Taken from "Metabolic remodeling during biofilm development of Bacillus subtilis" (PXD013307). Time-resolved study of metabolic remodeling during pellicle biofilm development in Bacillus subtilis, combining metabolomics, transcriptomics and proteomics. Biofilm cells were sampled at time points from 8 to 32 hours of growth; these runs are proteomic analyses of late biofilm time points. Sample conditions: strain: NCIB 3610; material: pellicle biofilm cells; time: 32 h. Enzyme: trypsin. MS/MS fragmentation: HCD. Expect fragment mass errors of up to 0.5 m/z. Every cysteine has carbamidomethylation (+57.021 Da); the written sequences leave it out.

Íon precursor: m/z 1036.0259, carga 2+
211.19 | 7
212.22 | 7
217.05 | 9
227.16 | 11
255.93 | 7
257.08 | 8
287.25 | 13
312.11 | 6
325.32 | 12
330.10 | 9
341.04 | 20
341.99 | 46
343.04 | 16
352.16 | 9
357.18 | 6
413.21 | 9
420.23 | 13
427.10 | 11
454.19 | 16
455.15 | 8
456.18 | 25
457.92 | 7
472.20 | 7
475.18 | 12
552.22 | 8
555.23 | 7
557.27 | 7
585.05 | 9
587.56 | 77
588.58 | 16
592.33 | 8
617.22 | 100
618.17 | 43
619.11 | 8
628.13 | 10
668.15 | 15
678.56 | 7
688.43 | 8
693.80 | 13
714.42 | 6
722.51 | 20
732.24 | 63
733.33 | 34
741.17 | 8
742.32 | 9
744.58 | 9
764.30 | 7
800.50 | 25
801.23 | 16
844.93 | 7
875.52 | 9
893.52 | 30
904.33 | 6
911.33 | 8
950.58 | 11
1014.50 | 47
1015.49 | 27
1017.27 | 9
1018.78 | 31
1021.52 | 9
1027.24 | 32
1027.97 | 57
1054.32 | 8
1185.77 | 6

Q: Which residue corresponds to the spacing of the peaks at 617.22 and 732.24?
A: The difference is 115.02, which corresponds to aspartate (D), residue mass 115.03.

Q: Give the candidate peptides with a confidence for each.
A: AALSELTPDRLGDDAASNVR [0.99]

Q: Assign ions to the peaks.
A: 475.18 -> y4 | 617.22 -> y6 | 732.24 -> y7 | 904.33 -> y9 | 1017.27 -> y10 | 587.56 -> y11^2 | 800.50 -> y15^2 | 255.93 -> b3 | 472.20 -> b5 | 585.05 -> b6 | 1054.32 -> b10 | 257.08 -> y2-NH3 | 714.42 -> y7-H2O | 454.19 -> b5-H2O | 668.15 -> b7-H2O | 557.27 -> a6 | 1027.24 -> precursor-H2O^2 | 1027.97 -> precursor-NH3^2 | 618.17 -> y6 M+1 | 733.33 -> y7 M+1

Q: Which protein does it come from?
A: 4-deoxy-L-threo-5-hexosulose-uronate ketol-isomerase (kduI, P50843), residues 139 to 158.